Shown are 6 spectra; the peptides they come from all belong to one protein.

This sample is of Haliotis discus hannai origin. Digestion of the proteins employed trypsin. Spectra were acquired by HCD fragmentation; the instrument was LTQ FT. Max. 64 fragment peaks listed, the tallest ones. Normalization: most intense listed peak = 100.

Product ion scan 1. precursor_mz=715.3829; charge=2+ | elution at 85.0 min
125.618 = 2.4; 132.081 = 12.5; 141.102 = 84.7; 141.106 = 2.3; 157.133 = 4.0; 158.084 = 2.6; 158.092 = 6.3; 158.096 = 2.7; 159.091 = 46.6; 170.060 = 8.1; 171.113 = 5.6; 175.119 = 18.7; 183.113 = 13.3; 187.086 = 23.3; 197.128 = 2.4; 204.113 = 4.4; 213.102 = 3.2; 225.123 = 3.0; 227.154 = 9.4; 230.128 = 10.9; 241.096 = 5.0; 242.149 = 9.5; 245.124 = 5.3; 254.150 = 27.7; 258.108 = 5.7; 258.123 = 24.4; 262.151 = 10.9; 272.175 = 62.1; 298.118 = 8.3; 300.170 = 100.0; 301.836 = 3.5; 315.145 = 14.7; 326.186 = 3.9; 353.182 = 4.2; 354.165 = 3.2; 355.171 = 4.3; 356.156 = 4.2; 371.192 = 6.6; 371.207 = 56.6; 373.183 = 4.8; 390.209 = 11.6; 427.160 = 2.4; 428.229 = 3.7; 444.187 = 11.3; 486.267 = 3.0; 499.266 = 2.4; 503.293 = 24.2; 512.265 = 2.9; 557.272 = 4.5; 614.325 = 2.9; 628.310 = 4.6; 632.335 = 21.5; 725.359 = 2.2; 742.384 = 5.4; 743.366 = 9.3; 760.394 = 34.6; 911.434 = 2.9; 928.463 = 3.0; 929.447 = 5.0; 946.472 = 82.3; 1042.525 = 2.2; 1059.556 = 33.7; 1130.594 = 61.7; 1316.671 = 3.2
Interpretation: IWAIWQELQSR
Confidence: firm, 99%
Other contenders: n/a
Peak assignments: 158.092 [y1-NH3], 159.091 [immonium W], 175.119 [y1], 230.128 [int(WA-CO)], 242.149 [int(LQ)], 245.124 [y2-NH3], 258.108 [int(QE)], 258.123 [int(WA)], 262.151 [y2], 272.175 [a2], 300.170 [b2], 315.145 [int(WQ)], 353.182 [int(QEL-H2O)], 371.192 [int(QEL)], 371.207 [b3], 373.183 [y3-NH3], 390.209 [y3], 428.229 [int(IWQ)], 444.187 [int(WQE)], 486.267 [y4-NH3], 499.266 [int(AIWQ)], 503.293 [y4], 557.272 [int(IWQE)], 614.325 [y5-H2O], 632.335 [y5], 742.384 [y6-H2O], 743.366 [y6-NH3], 760.394 [y6], 928.463 [y7-H2O], 929.447 [y7-NH3], 946.472 [y7], 1042.525 [y8-NH3], 1059.556 [y8], 1130.594 [y9], 1316.671 [y10]

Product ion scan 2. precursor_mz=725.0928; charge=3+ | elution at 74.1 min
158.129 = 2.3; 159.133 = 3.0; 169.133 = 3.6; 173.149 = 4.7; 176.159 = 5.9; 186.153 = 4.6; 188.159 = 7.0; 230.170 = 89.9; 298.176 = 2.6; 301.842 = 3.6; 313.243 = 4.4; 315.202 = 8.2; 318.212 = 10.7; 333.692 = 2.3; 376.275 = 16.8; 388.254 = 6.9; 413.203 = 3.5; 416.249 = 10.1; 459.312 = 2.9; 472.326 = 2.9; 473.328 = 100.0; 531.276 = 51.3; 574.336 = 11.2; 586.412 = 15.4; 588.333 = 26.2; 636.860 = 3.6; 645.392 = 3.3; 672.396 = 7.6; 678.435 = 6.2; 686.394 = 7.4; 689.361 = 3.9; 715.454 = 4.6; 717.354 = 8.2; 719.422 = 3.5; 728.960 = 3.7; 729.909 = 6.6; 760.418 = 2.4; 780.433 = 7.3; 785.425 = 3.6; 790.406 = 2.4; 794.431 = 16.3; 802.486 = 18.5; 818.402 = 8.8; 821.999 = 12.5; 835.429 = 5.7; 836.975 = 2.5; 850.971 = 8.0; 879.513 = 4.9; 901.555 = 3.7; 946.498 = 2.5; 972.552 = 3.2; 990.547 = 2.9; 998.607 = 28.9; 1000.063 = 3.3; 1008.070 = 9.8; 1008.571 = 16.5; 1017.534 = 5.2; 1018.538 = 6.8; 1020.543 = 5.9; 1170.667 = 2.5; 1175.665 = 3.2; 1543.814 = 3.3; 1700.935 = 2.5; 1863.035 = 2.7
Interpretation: [TMT6plex]-WDWTK[TMT6plex]PVSELPK[TMT6plex]
Confidence: firm, 99%
Other contenders: n/a
Peak assignments: 230.170 [intact tag], 376.275 [y1], 388.254 [a1], 413.203 [int(PVSE)], 416.249 [b1], 459.312 [int(TK[TMT6plex])], 473.328 [y2], 531.276 [b2], 586.412 [y3], 588.333 [b5++], 636.860 [b6++], 645.392 [int(WTK[TMT6plex])], 678.435 [y8++], 686.394 [b7++], 689.361 [a3], 715.454 [y4], 717.354 [b3], 719.422 [parent-NH3+++], 728.960 [y9++], 729.909 [b8++], 760.418 [int(DWTK[TMT6plex])], 785.425 [b9-H2O++], 790.406 [a4], 794.431 [b9++], 802.486 [y5], 818.402 [b4], 821.999 [y10++], 850.971 [b10++], 879.513 [y11++], 901.555 [y6], 998.607 [y7], 1175.665 [b5], 1700.935 [b10]

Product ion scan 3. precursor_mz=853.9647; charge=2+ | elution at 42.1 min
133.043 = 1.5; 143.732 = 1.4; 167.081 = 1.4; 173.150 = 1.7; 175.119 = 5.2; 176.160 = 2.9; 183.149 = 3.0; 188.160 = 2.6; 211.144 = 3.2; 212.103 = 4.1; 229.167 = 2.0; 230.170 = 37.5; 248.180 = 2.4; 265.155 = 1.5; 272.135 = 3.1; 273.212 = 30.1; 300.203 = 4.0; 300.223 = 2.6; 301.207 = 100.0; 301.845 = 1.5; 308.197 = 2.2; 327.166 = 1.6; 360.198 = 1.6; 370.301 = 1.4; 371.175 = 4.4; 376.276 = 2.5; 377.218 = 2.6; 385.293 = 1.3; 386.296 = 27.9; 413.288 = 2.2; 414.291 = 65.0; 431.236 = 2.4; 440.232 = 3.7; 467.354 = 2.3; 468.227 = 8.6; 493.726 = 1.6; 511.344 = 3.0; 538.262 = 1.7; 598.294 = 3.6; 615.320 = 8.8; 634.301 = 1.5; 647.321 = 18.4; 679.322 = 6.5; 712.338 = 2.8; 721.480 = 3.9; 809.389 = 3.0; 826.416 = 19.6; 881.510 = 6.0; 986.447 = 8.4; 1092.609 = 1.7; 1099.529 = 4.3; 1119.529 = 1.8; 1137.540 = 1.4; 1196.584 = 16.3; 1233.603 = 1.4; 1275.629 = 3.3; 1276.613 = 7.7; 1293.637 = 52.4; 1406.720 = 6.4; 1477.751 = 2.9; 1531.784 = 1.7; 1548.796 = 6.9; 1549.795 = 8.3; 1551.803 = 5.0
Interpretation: [TMT6plex]-ALPPLC[Carbamidomethyl]PNPSAANR
Confidence: firm, 99%
Other contenders: n/a
Peak assignments: 133.043 [immonium C(cam)], 175.119 [y1], 183.149 [int(LP-CO)], 211.144 [int(LP)], 212.103 [int(PN)], 230.170 [intact tag], 272.135 [y2-NH3], 273.212 [a1], 301.207 [b1], 308.197 [int(LPP)], 327.166 [int(PSAA)], 360.198 [y3], 371.175 [int(PLC[Carbamidomethyl])], 386.296 [a2], 414.291 [b2], 431.236 [y4], 468.227 [int(PPLC[Carbamidomethyl])], 493.726 [y9++], 511.344 [b3], 538.262 [int(PNPSAA)], 598.294 [y6-NH3], 615.320 [y6], 647.321 [y12++], 679.322 [int(PPLC[Carbamidomethyl]PN)], 712.338 [y7-NH3], 721.480 [b5], 809.389 [y8-NH3], 826.416 [y8], 881.510 [b6], 986.447 [y9], 1092.609 [b8], 1099.529 [y10], 1196.584 [y11], 1275.629 [y12-H2O], 1276.613 [y12-NH3], 1293.637 [y12], 1406.720 [y13]

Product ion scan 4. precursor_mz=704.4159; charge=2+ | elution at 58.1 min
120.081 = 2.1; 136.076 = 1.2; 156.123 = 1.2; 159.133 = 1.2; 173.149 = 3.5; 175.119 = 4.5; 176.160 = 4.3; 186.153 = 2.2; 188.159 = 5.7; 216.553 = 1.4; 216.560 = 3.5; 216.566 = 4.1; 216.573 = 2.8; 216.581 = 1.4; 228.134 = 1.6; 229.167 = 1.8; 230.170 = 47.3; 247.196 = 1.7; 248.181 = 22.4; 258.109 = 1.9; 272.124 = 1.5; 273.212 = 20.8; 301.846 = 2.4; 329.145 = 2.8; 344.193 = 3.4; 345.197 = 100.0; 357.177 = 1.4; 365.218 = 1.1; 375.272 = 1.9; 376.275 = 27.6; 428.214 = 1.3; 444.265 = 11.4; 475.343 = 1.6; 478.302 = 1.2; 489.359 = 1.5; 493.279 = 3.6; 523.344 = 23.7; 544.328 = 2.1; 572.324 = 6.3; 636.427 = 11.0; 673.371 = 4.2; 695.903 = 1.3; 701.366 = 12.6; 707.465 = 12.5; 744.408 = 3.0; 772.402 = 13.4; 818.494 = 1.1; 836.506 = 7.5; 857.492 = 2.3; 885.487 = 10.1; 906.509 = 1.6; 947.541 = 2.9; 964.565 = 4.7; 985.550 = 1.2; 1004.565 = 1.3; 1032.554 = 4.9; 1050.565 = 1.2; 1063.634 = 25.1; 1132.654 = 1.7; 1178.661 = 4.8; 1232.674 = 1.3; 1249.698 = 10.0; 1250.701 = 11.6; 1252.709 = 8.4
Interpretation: [TMT6plex]-N[Deamidated]VQEALFK[TMT6plex]
Confidence: firm, 99%
Other contenders: n/a
Peak assignments: 120.081 [immonium F], 228.134 [int(VQ)], 230.170 [intact tag], 258.109 [int(QE)], 329.145 [int(QEA)], 345.197 [b1], 357.177 [int(VQE)], 376.275 [y1], 428.214 [int(VQEA)], 444.265 [b2], 523.344 [y2], 544.328 [a3], 572.324 [b3], 636.427 [y3], 673.371 [a4], 695.903 [parent-NH3++], 701.366 [b4], 707.465 [y4], 744.408 [a5], 772.402 [b5], 818.494 [y5-H2O], 836.506 [y5], 857.492 [a6], 885.487 [b6], 947.541 [y6-NH3], 964.565 [y6], 1004.565 [a7], 1032.554 [b7], 1063.634 [y7]

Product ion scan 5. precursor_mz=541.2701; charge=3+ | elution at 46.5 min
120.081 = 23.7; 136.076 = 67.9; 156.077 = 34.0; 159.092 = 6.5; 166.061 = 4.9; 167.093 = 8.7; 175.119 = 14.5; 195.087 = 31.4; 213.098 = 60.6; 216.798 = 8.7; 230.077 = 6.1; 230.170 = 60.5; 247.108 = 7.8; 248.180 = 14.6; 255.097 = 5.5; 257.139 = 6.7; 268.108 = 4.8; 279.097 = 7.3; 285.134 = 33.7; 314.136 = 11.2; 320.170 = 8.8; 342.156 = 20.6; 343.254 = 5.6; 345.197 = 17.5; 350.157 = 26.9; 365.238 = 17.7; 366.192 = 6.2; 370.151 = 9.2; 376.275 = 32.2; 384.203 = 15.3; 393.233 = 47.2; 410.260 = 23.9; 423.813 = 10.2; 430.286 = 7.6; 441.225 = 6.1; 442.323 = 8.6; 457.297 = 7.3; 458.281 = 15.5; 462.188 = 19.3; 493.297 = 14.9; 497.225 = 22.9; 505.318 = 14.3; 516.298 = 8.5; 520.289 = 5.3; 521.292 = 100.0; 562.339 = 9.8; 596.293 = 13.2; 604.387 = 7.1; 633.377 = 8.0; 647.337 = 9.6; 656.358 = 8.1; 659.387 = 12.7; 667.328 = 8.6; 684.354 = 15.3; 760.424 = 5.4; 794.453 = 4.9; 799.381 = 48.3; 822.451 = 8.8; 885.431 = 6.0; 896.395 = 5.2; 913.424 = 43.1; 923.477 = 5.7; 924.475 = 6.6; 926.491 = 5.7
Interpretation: [TMT6plex]-YQYDNLVFHGH
Confidence: firm, 99%
Other contenders: n/a
Peak assignments: 120.081 [immonium F], 136.076 [immonium Y], 156.077 [y1], 195.087 [y2-H2O], 213.098 [y2], 230.077 [int(DN)], 230.170 [intact tag], 257.139 [int(FH-CO)], 279.097 [int(YD)], 285.134 [int(FH)], 342.156 [int(FHG)], 350.157 [y3], 365.238 [a1], 384.203 [int(VFH)], 393.233 [b1], 441.225 [int(VFHG)], 493.297 [a2], 497.225 [y4], 521.292 [b2], 596.293 [y5], 656.358 [a3], 667.328 [b3-NH3], 684.354 [b3], 799.381 [b4], 885.431 [a5], 896.395 [b5-NH3], 913.424 [b5]

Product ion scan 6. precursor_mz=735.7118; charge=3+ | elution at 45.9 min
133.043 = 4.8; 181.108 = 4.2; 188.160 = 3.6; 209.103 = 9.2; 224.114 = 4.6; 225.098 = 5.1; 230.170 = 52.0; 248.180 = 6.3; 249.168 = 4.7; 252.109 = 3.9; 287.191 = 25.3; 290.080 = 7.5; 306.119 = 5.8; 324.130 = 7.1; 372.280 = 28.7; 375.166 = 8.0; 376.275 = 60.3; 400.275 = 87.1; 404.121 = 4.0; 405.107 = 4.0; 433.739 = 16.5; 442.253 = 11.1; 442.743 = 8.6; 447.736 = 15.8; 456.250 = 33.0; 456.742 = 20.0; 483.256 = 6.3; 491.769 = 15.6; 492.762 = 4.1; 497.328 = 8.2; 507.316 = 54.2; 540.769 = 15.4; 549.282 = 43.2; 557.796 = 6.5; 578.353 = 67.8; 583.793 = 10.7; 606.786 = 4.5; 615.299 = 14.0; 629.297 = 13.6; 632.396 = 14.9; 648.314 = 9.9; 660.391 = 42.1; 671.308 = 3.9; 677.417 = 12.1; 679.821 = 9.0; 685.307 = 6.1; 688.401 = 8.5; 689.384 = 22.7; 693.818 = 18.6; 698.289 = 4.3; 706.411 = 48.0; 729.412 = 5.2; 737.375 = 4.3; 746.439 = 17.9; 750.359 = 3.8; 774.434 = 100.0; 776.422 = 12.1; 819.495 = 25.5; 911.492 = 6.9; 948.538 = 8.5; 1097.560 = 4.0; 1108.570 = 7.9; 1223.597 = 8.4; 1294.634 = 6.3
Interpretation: [TMT6plex]-GLPYNHAN[Deamidated]C[Carbamidomethyl]EIQAMK[TMT6plex]
Confidence: firm, 99%
Other contenders: n/a
Peak assignments: 133.043 [immonium C(cam)], 181.108 [int(HA-CO)], 209.103 [int(HA)], 224.114 [int(NH-CO)], 230.170 [intact tag], 252.109 [int(NH)], 287.191 [b1], 290.080 [int(C[Carbamidomethyl]E)], 324.130 [int(HAN[Deamidated])], 372.280 [a2], 375.166 [int(PYN)], 376.275 [y1], 400.275 [b2], 405.107 [int(N[Deamidated]C[Carbamidomethyl]E)], 447.736 [b6-NH3++], 456.250 [b6++], 483.256 [b7-NH3++], 491.769 [b7++], 497.328 [b3], 507.316 [y2], 540.769 [b8-NH3++], 549.282 [b8++], 578.353 [y3], 629.297 [b9++], 632.396 [a4], 660.391 [b4], 685.307 [b10-NH3++], 688.401 [y4-H2O], 689.384 [y4-NH3], 693.818 [b10++], 698.289 [int(PYNHAN[Deamidated])], 706.411 [y4], 746.439 [a5], 750.359 [b11++], 774.434 [b5], 819.495 [y5], 911.492 [b6], 948.538 [y6], 1097.560 [b8], 1108.570 [y7], 1223.597 [y8], 1294.634 [y9]

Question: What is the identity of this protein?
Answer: Hemocyanin type 1 (A0A7R6RYX0).